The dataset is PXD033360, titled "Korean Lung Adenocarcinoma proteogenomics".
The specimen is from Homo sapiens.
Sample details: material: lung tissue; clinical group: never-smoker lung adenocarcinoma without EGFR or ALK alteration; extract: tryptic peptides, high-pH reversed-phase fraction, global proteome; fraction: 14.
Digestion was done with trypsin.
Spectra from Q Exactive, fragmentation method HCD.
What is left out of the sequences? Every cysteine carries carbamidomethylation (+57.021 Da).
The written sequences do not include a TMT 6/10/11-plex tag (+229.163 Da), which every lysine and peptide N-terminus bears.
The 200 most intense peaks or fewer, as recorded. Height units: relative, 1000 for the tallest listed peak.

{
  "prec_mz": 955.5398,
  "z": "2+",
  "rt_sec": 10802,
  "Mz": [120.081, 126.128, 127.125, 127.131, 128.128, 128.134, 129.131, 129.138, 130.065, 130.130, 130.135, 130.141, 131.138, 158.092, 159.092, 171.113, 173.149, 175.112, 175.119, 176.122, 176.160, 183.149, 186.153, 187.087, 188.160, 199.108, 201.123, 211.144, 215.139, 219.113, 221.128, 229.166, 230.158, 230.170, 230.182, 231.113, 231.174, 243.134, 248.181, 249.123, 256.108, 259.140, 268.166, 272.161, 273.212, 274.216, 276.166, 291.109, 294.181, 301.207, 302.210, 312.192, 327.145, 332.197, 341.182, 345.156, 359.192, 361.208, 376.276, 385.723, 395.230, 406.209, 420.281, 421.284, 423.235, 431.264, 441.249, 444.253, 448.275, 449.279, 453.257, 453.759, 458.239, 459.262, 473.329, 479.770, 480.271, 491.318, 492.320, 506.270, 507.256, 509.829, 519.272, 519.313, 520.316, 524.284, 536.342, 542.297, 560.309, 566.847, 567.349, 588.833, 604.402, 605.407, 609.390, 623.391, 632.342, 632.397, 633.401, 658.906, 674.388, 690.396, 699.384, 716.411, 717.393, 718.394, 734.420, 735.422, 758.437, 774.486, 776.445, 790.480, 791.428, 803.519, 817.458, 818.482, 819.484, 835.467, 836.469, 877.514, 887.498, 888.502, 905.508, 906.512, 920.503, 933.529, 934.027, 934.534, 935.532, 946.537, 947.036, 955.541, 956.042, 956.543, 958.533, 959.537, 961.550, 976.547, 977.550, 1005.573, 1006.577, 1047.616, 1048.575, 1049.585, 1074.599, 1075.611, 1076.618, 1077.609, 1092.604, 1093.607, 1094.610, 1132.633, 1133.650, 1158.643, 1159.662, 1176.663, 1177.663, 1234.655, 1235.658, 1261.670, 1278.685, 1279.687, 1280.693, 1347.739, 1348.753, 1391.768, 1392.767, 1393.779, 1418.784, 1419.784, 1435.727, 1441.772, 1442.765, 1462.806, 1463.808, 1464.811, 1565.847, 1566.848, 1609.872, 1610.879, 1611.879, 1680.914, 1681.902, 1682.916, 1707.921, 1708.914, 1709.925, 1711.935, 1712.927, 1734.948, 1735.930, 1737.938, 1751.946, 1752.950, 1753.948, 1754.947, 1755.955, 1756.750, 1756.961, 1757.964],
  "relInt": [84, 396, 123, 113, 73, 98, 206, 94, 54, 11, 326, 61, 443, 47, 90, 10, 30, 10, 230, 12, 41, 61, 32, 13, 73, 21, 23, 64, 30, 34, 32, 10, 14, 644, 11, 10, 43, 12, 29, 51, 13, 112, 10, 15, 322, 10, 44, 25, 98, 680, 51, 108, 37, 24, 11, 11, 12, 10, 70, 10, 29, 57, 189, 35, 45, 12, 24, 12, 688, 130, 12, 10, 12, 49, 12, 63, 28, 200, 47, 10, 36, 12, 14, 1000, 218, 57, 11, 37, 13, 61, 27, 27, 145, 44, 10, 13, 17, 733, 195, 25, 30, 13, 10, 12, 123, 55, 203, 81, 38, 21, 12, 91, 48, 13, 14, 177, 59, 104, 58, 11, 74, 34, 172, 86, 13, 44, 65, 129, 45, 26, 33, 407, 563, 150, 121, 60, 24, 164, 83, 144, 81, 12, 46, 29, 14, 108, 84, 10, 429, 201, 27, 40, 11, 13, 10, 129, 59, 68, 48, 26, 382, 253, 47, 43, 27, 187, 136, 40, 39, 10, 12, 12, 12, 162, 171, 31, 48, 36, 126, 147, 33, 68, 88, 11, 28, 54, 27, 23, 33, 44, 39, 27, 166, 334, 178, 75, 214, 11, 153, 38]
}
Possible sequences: {"AFALWSAVTPLTFTR": "99%"}
Molecular formula: C89[13C]4H141N20[15N]O22
Cleavages seen: 13 of 14
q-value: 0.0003
Protein match: Matrix metalloproteinase-9 (MMP9, P14780)
Organism: Homo sapiens
Order not fixed by the main ion series: P10-L11
Assigned peaks: {"120.081": "F immonium", "126.128": "tag reporter", "127.125": "tag reporter", "127.131": "tag reporter", "128.128": "tag reporter", "128.134": "tag reporter", "129.131": "tag reporter", "129.138": "tag reporter", "130.130": "tag reporter", "130.135": "tag reporter", "130.141": "tag reporter", "131.138": "tag reporter", "158.092": "y(1)-NH3", "159.092": "W immonium", "171.113": "AV internal", "175.119": "y(1)", "176.122": "y(1) 13C", "183.149": "PL-CO internal", "199.108": "TP internal", "201.123": "VT internal", "211.144": "PL internal", "215.139": "LT internal", "219.113": "FA internal", "221.128": "TF-CO internal", "230.170": "tag ion", "231.113": "TF-H2O internal", "231.174": "tag ion 13C", "249.123": "TF internal", "259.140": "y(2)-NH3", "272.161": "AVT internal", "273.212": "a(1)", "274.216": "a(1) 13C", "276.166": "y(2)", "294.181": "TPL-H2O internal", "301.207": "b(1)", "302.210": "b(1) 13C", "312.192": "TPL internal", "327.145": "WSA-H2O internal", "332.197": "FAL internal", "345.156": "WSA internal", "359.192": "SAVT internal", "406.209": "y(3)-NH3", "420.281": "a(2)", "421.284": "a(2) 13C", "423.235": "y(3)", "448.275": "b(2)", "449.279": "b(2) 13C", "458.239": "ALWS internal", "459.262": "y(8)-NH3 2+", "491.318": "a(3)", "492.320": "a(3) 13C", "506.270": "y(4)-H2O", "507.256": "y(4)-NH3", "519.313": "b(3)", "520.316": "b(3) 13C", "524.284": "y(4)", "560.309": "PLTFT internal", "604.402": "a(4)", "605.407": "a(4) 13C", "632.397": "b(4)", "633.401": "b(4) 13C", "716.411": "y(6)-H2O", "717.393": "y(6)-NH3", "718.394": "y(6)-NH3 13C", "734.420": "y(6)", "735.422": "y(6) 13C", "790.480": "a(5)", "817.458": "y(7)-H2O", "818.482": "b(5)", "819.484": "b(5) 13C", "835.467": "y(7)", "836.469": "y(7) 13C", "877.514": "a(6)", "887.498": "b(6)-H2O", "888.502": "b(6)-H2O 13C", "905.508": "b(6)", "906.512": "b(6) 13C", "934.534": "y(8)", "935.532": "y(8) 13C", "946.537": "precursor-H2O 2+", "947.036": "precursor-H2O 2+ 13C", "955.541": "precursor 2+", "956.042": "precursor 2+ 13C", "956.543": "precursor 2+ 13C2", "958.533": "b(7)-H2O", "959.537": "b(7)-H2O 13C", "976.547": "b(7)", "977.550": "b(7) 13C", "1005.573": "y(9)", "1006.577": "y(9) 13C", "1047.616": "a(8)", "1074.599": "y(10)-H2O", "1075.611": "b(8)", "1076.618": "b(8) 13C", "1092.604": "y(10)", "1093.607": "y(10) 13C", "1094.610": "y(10) 13C2", "1158.643": "b(9)-H2O", "1176.663": "b(9)", "1177.663": "b(9) 13C", "1278.685": "y(11)", "1279.687": "y(11) 13C", "1280.693": "y(11) 13C2", "1391.768": "y(12)", "1392.767": "y(12) 13C", "1393.779": "y(12) 13C2", "1462.806": "y(13)", "1463.808": "y(13) 13C", "1464.811": "y(13) 13C2", "1609.872": "y(14)", "1610.879": "y(14) 13C", "1611.879": "y(14) 13C2"}